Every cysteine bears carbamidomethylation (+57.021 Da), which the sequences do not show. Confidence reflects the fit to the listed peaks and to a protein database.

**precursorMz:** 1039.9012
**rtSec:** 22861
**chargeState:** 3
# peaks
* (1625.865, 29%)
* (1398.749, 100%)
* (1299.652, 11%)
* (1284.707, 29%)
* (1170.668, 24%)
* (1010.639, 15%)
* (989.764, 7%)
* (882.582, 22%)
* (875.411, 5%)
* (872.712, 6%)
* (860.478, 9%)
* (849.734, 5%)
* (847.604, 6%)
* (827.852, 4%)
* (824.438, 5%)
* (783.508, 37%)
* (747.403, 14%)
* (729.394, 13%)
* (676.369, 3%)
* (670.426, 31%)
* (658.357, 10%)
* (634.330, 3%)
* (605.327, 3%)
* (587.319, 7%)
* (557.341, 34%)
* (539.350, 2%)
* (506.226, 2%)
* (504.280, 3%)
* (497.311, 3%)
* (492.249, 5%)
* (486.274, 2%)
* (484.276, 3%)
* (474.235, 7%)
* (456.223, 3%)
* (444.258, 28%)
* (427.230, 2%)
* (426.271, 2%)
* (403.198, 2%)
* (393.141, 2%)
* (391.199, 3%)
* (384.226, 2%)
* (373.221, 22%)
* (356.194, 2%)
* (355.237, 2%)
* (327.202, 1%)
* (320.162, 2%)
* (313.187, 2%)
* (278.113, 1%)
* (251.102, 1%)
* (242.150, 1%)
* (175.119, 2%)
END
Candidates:
1. TATFAIAALQLIDYNINNCQVLILAPTR, probability 0.98
Intensity explained: 88% | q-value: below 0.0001 | Source protein: RNA helicase (BN1205_001330, A0A0F7VFL4) | Protein's organism: Toxoplasma gondii | Neutral mass: 3116.682 Da
Assigned peaks: 175.12 (y1) | 242.15 (internal LQ) | 278.11 (internal YN) | 313.19 (internal ALQ) | 320.16 (internal ATF) | 327.20 (y6-NH3²⁺) | 355.24 (internal LQL) | 356.19 (y3-NH3) | 373.22 (y3) | 384.23 (internal AALQ) | 391.20 (internal YNI) | 393.14 (internal DYN) | 403.20 (b4-H2O) | 426.27 (internal ALQL) | 427.23 (y4-NH3) | 444.26 (y4) | 456.22 (internal NINN) | 474.24 (b5-H2O) | 492.25 (b5) | 497.31 (y9-NH3²⁺) | 506.23 (internal IDYN) | 557.34 (y5) | 587.32 (b6-H2O) | 605.33 (b6) | 658.36 (b7-H2O) | 670.43 (y6) | 676.37 (b7) | 729.39 (b8-H2O) | 747.40 (b8) | 783.51 (y7) | 860.48 (b9) | 882.58 (y8) | 1010.64 (y9) | 1170.67 (y10) | 1284.71 (y11) | 1398.75 (y12) | 1625.87 (y14)

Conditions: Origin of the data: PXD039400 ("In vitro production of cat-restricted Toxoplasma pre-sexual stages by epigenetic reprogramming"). The study covers Homo sapiens and Toxoplasma gondii RH. Conditions of this sample: strain: RH AP2XII-1 mAID / AP2XI-2 mAID; material: infected human foreskin fibroblast cells; genotype: AP2XII-1 and AP2XI-2 conditional double knockdown (auxin-inducible degron); treatment: indole-3-acetic acid (AP2 depletion); time: 48 h; medium: DMEM with 10% fetal bovine serum. The protein sample was treated with trypsin for digestion. Data acquired on Q Exactive HF.